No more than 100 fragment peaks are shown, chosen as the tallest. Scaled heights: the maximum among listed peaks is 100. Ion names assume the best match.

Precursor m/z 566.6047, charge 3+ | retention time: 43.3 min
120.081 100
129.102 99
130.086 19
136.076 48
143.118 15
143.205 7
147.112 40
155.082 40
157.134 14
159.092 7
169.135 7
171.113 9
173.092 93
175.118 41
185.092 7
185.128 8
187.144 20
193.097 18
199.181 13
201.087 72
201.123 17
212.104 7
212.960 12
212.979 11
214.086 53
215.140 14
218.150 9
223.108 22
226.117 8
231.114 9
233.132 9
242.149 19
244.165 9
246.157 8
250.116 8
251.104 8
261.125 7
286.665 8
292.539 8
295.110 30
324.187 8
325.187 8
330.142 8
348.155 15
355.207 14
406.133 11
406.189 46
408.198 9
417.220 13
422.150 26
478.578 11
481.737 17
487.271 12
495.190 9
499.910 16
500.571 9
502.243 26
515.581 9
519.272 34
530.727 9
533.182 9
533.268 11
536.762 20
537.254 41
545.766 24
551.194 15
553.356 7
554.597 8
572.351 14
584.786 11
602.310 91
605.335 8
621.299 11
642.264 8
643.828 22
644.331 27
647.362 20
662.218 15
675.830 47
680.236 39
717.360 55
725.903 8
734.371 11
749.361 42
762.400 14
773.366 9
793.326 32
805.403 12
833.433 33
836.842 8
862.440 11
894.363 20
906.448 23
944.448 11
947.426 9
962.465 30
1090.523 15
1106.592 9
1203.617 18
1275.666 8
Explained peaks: 175.118 = y(1)+, 406.189 = y(3)+, 519.272 = y(4)+, 647.362 = y(5)+, 324.187 = y(5)++, 762.400 = y(6)+, 833.433 = y(7)+, 417.220 = y(7)++, 962.465 = y(8)+, 481.737 = y(8)++, 1090.523 = y(9)+, 545.766 = y(9)++, 1203.617 = y(10)+, 602.310 = y(10)++, 675.830 = y(11)++, 749.361 = y(12)++, 499.910 = y(12)+++, 201.087 = b(2)+, 348.155 = b(3)+, 495.190 = b(4)+, 502.243 = y(4)-NH3+, 944.448 = y(8)-H2O+, 536.762 = y(9)-H2O++, 537.254 = y(9)-NH3++, 643.828 = y(11)-CH4SO++, 717.360 = y(12)-CH4SO++, 330.142 = b(3)-H2O+, 173.092 = a(2)+, 143.118 = int. LG-CO, 171.113 = int. LG, 233.132 = int. M[Oxidation]L-CO, 242.149 = int. LQ, 261.125 = int. M[Oxidation]L, 295.110 = int. FM[Oxidation], 408.198 = int. FM[Oxidation]L, 120.081 = immonium F, 644.331 = y(11)-CH4SO++ isotope
Rank 1: AEFM[Oxidation]LQEADKLGC[Propionamide]R
Posterior probability: 99%
Calculated mass: 1696.7913 Da; Share of listed intensity explained: 53%; Bonds covered: 11 of 13; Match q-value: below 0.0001; Source protein: Plastin-1 (PLS1, A6H742); Residues: 336-349; Order not shown by the fragments: A1-E2, G12-C13

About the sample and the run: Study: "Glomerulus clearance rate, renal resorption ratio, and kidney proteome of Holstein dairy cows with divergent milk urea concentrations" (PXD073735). The sample comes from Bos taurus. The protease used was trypsin. Instrument used: Q Exactive HF.